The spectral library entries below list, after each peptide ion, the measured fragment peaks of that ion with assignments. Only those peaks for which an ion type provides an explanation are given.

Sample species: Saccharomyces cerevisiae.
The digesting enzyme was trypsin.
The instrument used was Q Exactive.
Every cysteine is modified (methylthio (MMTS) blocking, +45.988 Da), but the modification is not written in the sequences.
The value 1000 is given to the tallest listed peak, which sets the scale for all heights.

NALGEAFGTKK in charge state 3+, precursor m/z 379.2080
84.04   56 (E-H2O immonium)
84.08   164 (K-NH3 immonium)
86.10   1000 (L/I immonium)
87.06   31 (a1)
102.05   112 (E immonium)
120.08   259 (F immonium)
129.10   320 (y1-H2O)
130.09   72 (y1-NH3)
147.11   80 (y1)
158.09   96 (a2)
186.09   30 (b2)
381.71   52 (y7-H2O²⁺)
419.23   80 (y8²⁺)
433.28   107 (y4)
580.34   63 (y5)
651.38   69 (y6)
837.44   61 (y8)
Confidence: secure

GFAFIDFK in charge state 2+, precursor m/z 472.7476
84.08   107 (K-NH3 immonium)
86.10   609 (L/I immonium)
120.08   810 (F immonium)
129.10   165 (y1-H2O)
130.09   54 (y1-NH3)
147.11   156 (y1)
177.10   1000 (a2)
191.12   100 (int(FA-CO))
201.12   91 (int(ID-CO))
205.10   304 (b2)
219.11   122 (int(FA))
229.12   47 (int(ID))
276.13   87 (b3)
276.17   32 (y2-H2O)
294.18   324 (y2)
376.19   84 (int(FID))
409.21   161 (y3)
447.22   72 (int(AFID))
522.29   140 (y4)
669.36   160 (y5)
740.40   191 (y6)
Confidence: secure

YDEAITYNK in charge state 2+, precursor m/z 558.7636
84.08   44 (K-NH3 immonium)
86.10   114 (L/I immonium)
87.06   13 (N immonium)
102.05   32 (E immonium)
129.10   125 (y1-H2O)
130.09   17 (y1-NH3)
136.08   1000 (Y immonium)
147.11   58 (y1)
185.13   10 (int(AI))
201.09   41 (int(EA))
215.14   15 (int(IT))
237.12   31 (int(TY-CO))
243.14   10 (y2-H2O)
244.13   50 (y2-NH3)
245.08   76 (int(DE))
251.10   259 (a2)
261.15   211 (y2)
265.12   38 (int(TY))
268.16   29 (int(AIT-H2O))
278.11   13 (int(YN))
279.10   292 (b2)
286.17   11 (int(AIT))
314.17   10 (int(EAI))
316.11   79 (int(DEA))
379.16   17 (int(TYN))
380.14   36 (a3)
407.19   12 (y3-NH3)
408.14   78 (b3)
424.22   156 (y3)
479.18   56 (b4)
507.25   11 (y4-H2O)
525.26   303 (y4)
638.35   106 (y5)
709.39   123 (y6)
820.42   44 (y7-H2O)
838.43   150 (y7)
953.45   97 (y8)
Confidence: secure

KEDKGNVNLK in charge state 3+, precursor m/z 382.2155
84.05   15 (E-H2O immonium)
84.08   1000 (K-NH3 immonium)
86.10   178 (L/I immonium)
87.06   81 (N immonium)
88.04   13 (D immonium)
101.11   15 (a1)
102.06   30 (E immonium)
129.10   464 (y1-H2O)
130.09   133 (y1-NH3)
147.11   171 (y1)
260.20   45 (y2)
271.14   17 (b5-NH3²⁺)
356.15   30 (b3-NH3)
357.21   18 (y3-NH3)
374.24   66 (y3)
376.54   50 (p-NH3³⁺)
377.69   12 (b7-NH3²⁺)
386.74   34 (y7²⁺)
444.25   29 (y8²⁺)
473.31   43 (y4)
484.24   12 (b4-NH3)
491.25   30 (b9-NH3²⁺)
499.77   91 (b9²⁺)
508.77   35 (y9²⁺)
587.35   11 (y5)
644.37   94 (y6)
655.30   12 (b6-NH3)
Confidence: secure

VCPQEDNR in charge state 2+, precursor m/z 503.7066
70.07   1000 (P immonium)
72.08   453 (V immonium)
84.04   256 (E-H2O immonium)
87.06   113 (N immonium)
88.04   50 (D immonium)
101.07   107 (Q immonium)
102.05   111 (E immonium)
112.09   60 (R-NH3 immonium)
129.11   56 (R immonium)
158.09   67 (y1-NH3)
175.12   610 (y1)
198.12   44 (int(PQ-CO))
221.08   507 (a2)
226.12   203 (int(PQ))
289.16   362 (y2)
371.16   46 (y6-NH3²⁺)
379.67   558 (y6²⁺)
404.19   50 (y3)
533.23   300 (y4)
644.26   47 (y5-NH3)
661.29   215 (y5)
758.34   577 (y6)
Confidence: secure

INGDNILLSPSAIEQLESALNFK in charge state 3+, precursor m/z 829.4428
185.09   189 (int(SP))
199.18   78 (int(IL-CO))
215.14   88 (int(IE-CO))
227.17   67 (int(IL))
228.13   271 (b2)
238.12   271 (int(PSA-H2O))
240.10   215 (int(EQ-H2O))
243.13   191 (int(IE))
256.13   196 (int(PSA))
258.11   171 (int(EQ))
294.18   483 (y2)
341.22   234 (int(NIL))
343.16   91 (int(DNI))
369.21   99 (int(PSAI))
371.19   85 (int(IEQ))
391.20   184 (y3-NH3)
400.18   195 (b4)
408.22   617 (y3)
456.24   105 (int(DNIL))
497.19   109 (b5-NH3)
514.22   339 (b5)
521.31   322 (y4)
592.34   263 (y5)
610.28   356 (b6-NH3)
626.31   91 (int(PSAIEQ))
627.31   350 (b6)
679.38   794 (y6)
723.37   334 (b7-NH3)
740.39   370 (b7)
790.41   170 (y7-H2O)
808.42   1000 (y7)
836.45   110 (b8-NH3)
853.47   238 (b8)
921.50   664 (y8)
940.51   155 (b9)
1032.53   262 (y9-NH3)
1049.56   275 (y9)
1106.58   83 (b11-H2O)
1160.58   178 (y10-H2O)
1177.62   112 (b12-H2O)
1178.60   634 (y10)
1195.63   95 (b12)
Confidence: secure